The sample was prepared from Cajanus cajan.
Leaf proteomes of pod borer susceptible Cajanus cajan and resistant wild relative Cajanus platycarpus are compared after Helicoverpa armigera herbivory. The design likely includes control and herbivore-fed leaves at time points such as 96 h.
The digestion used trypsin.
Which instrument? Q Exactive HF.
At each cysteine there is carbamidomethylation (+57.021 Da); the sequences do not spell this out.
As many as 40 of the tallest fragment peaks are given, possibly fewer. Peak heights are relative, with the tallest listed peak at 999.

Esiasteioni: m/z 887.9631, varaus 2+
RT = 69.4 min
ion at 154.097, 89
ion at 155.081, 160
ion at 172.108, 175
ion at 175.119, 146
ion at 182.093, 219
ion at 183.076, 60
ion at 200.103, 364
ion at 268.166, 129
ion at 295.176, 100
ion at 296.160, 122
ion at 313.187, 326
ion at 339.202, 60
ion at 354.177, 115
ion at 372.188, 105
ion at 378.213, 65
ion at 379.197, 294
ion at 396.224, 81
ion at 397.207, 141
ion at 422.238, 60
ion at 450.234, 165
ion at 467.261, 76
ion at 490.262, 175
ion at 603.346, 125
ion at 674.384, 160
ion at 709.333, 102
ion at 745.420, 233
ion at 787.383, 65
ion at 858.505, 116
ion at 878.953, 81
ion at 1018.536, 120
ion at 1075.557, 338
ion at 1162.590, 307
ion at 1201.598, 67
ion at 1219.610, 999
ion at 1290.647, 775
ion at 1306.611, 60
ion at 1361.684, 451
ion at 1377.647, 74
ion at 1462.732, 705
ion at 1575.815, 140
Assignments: 1219.610 = y12, 1290.647 = y13, 1462.732 = y15, 1361.684 = y14, 200.103 = b2, 1075.557 = y10, 313.187 = b3, 1162.590 = y11, 745.420 = y7, 182.093 = b2-H2O, 490.262 = y4, 172.108 = a2, 674.384 = y6, 175.119 = y1, 397.207 = b4-NH3, 1575.815 = y16, 603.346 = y5, 296.160 = b3-NH3, 1018.536 = y9, 858.505 = y8, 295.176 = b3-H2O, 396.224 = b4-H2O, 878.953 = p-H2O(2+), 467.261 = b5-H2O, 1201.598 = y12-H2O, 183.076 = b2-NH3
Candidate sequences: {"QAITAAGSGCIAALSVER": 0.99}
Matched intensity: 81% | Backbone bonds with an ion: 14 of 17 | Observed mass: 1773.912 Da